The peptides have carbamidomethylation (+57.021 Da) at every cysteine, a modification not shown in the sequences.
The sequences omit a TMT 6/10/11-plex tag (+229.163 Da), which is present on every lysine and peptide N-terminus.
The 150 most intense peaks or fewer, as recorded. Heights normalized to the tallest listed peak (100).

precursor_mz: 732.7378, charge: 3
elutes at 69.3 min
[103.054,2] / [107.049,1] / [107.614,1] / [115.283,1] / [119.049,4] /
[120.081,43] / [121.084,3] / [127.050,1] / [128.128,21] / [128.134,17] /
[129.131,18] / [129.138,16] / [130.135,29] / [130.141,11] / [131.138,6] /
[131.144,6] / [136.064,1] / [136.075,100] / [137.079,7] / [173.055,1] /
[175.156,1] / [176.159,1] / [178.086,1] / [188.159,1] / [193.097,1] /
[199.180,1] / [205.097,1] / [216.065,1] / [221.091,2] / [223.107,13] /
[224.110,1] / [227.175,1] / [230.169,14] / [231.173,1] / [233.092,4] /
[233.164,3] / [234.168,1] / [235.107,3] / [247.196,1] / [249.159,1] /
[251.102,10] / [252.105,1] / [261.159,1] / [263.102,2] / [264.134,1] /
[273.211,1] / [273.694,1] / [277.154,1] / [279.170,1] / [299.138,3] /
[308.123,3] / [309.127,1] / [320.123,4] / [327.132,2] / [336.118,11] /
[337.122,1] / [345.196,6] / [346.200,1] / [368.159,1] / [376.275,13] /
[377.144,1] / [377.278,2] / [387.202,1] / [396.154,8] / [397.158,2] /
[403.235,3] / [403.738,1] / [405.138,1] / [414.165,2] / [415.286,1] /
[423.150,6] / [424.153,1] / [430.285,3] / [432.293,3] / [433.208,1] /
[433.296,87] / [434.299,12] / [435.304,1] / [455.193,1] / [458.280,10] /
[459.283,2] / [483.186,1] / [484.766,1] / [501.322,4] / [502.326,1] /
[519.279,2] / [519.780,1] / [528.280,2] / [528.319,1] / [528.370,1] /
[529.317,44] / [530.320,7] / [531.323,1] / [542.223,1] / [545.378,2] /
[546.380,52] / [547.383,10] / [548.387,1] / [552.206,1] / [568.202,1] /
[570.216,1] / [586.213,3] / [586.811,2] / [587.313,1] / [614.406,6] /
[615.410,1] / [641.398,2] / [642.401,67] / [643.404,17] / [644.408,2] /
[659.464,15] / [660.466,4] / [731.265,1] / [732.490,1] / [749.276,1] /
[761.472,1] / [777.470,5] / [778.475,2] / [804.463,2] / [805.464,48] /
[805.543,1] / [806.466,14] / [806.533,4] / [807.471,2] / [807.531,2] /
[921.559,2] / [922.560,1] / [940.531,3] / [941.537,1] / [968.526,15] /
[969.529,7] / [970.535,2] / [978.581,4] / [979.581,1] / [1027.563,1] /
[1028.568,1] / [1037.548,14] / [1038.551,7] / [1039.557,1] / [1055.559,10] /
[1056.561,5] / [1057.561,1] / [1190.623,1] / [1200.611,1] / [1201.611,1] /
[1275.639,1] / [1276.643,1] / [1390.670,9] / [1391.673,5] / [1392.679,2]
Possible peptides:
  DLAIYYSYGDFLLGK [0.99]
Formula: C100[13C]8H160N18[15N]2O28 | Precursor error: -0.2 ppm | Intensity explained: 95% | Backbone bonds with an ion: 14 of 14 | From protein: 28S rRNA (cytosine(4447)-C(5))-methyltransferase (NOP2, P46087) | Residues: 273-287 | Order not shown by the fragments: none
Fragment matches: 136.08 -> immonium Y | 433.30 -> y2 | 642.40 -> b4 | 546.38 -> y3 | 805.46 -> b5 | 529.32 -> b3 | 120.08 -> immonium F | 130.14 -> tag reporter | 128.13 -> tag reporter | 129.13 -> tag reporter | 643.40 -> b4 M+1 | 128.13 -> tag reporter | 129.14 -> tag reporter | 659.46 -> y4 | 968.53 -> b6 | 806.47 -> b5 M+1 | 1037.55 -> b7-H2O | 230.17 -> intact tag | 223.11 -> YS-CO internal | 376.28 -> y1 | 434.30 -> y2 M+1 | 130.14 -> tag reporter | 336.12 -> YGD internal | 547.38 -> y3 M+1 | 251.10 -> YS internal | 1055.56 -> b7 | 458.28 -> b2 | 1390.67 -> b10 | 396.15 -> YYS-H2O internal | 969.53 -> b6 M+1 | 530.32 -> b3 M+1 | 1038.55 -> b7-H2O M+1 | 137.08 -> immonium Y M+1 | 423.15 -> SYGD internal | 131.14 -> tag reporter | 614.41 -> a4 | 345.20 -> b1 | 131.14 -> tag reporter | 1391.67 -> b10 M+1 | 777.47 -> a5 | 1056.56 -> b7 M+1 | 233.09 -> YS-H2O internal | 660.47 -> y4 M+1 | 978.58 -> y7 | 806.53 -> y5 | 320.12 -> GDF internal | 501.32 -> a3 | 233.16 -> FL-CO internal | 121.08 -> immonium F M+1 | 308.12 -> SYG internal | 940.53 -> a6 | 299.14 -> YY-CO internal | 430.29 -> a2 | 235.11 -> DF-CO internal | 221.09 -> YG internal | 921.56 -> y6 | 644.41 -> b4 M+2 | 327.13 -> YY internal | 807.47 -> b5 M+2 | 377.28 -> y1 M+1 | 414.17 -> YYS internal | 263.10 -> DF internal | 1392.68 -> b10 M+2 | 459.28 -> b2 M+1 | 807.53 -> y5 M+1 | 397.16 -> YYS-H2O internal M+1 | 970.54 -> b6 M+2 | 778.48 -> a5 M+1 | 979.58 -> y7 M+1 | 941.54 -> a6 M+1 | 1200.61 -> b8-H2O | 1039.56 -> b7-H2O M+2 | 199.18 -> LL-CO internal | 261.16 -> FL internal | 424.15 -> SYGD internal M+1 | 1027.56 -> a7 | 615.41 -> a4 M+1 | 337.12 -> YGD internal M+1 | 224.11 -> YS-CO internal M+1 | 435.30 -> y2 M+2 | 252.11 -> YS internal M+1 | 433.21 -> GDFL internal | 173.06 -> GD internal | 548.39 -> y3 M+2 | 231.17 -> intact tag M+1 | 277.15 -> IY internal | 1275.64 -> b9 | 1057.56 -> b7 M+2 | 922.56 -> y6 M+1 | 483.19 -> YGDF internal | 234.17 -> FL-CO internal M+1 | 227.18 -> LL internal | 528.37 -> y3-H2O | 193.10 -> YG-CO internal | 1201.61 -> b8-H2O M+1 | 502.33 -> a3 M+1 | 1276.64 -> b9 M+1 | 531.32 -> b3 M+2 | 415.29 -> y2-H2O | 273.69 -> y3²⁺ | 1028.57 -> a7 M+1 | 249.16 -> IY-CO internal | 346.20 -> b1 M+1 | 309.13 -> SYG internal M+1

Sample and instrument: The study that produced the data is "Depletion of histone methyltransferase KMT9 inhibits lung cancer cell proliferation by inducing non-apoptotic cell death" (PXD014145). The sample is from Homo sapiens. Sample details: strain: A549; material: cells; time: 3 days after transfection; medium: DMEM with 10% fetal calf serum; mixed conditions: siControl and siKMT9alpha knock-down, 4 replicates each. Digested with trypsin. Instrument = Q Exactive; fragmentation = HCD.